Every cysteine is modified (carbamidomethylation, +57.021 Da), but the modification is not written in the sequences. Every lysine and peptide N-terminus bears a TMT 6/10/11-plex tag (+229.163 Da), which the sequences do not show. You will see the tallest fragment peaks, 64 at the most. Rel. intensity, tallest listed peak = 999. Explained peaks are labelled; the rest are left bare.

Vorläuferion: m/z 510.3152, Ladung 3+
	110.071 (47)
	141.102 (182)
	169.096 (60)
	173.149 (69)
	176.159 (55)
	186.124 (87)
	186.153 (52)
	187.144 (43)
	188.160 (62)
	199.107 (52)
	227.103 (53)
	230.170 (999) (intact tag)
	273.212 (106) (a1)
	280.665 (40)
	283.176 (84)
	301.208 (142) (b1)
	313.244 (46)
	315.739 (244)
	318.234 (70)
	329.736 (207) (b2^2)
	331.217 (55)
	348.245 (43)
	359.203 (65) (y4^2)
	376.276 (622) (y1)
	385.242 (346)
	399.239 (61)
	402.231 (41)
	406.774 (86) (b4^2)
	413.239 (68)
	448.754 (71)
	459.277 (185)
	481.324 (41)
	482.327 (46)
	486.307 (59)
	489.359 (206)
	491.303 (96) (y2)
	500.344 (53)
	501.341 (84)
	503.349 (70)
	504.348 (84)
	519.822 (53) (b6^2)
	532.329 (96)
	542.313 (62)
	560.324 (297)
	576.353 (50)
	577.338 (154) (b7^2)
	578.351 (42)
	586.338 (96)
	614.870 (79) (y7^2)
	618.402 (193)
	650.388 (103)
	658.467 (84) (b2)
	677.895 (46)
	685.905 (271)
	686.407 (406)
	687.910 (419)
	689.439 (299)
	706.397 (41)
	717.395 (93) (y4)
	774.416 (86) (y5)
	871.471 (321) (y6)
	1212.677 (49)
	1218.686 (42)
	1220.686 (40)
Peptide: AKPGPEDK (prob. 99%)
Mass error: +0.6 ppm; Intensity explained: 38%; Bond coverage: 6 of 7; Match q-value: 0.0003; Residues the ladder does not order: P5-E6

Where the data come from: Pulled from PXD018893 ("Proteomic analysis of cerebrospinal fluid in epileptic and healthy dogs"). Sample species: Canis lupus familiaris. Conditions of this sample: material: cerebrospinal fluid. Enzyme: trypsin. The experiment used Q Exactive Plus as its mass spectrometer.